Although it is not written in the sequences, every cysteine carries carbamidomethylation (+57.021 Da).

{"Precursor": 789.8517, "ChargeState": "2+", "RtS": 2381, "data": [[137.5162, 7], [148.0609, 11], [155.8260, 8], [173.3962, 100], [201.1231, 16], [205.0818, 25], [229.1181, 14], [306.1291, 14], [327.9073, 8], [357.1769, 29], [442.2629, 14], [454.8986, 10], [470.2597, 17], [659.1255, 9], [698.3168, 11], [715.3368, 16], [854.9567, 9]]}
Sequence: DIAGINMLNDTDTGE
Reliability: 0.99
Modifications: none; Calculated monoisotopic mass: 1577.6879 Da; Explained intensity: 52%; Bond coverage: 7 of 14; Source protein: DNA polymerase III subunit beta (dnaN, A0A0D8FT37); Position in protein: 175-189; Observed mass: 1577.689 Da; Termini: one end was not made by the enzyme
Fragment ions:
* 148.0609 = y1
* 205.0818 = y2
* 306.1291 = y3
* 229.1181 = b2
* 357.1769 = b4
* 470.2597 = b5
* 715.3368 = b7
* 698.3168 = b7-NH3
* 201.1231 = a2
* 442.2629 = a5

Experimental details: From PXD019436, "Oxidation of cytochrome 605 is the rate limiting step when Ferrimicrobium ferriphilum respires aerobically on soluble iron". The sample was obtained from Ferrimicrobium acidiphilum DSM 19497. The digesting enzyme was trypsin. Mass spectrometer: Orbitrap Fusion. Fragmentation method: HCD.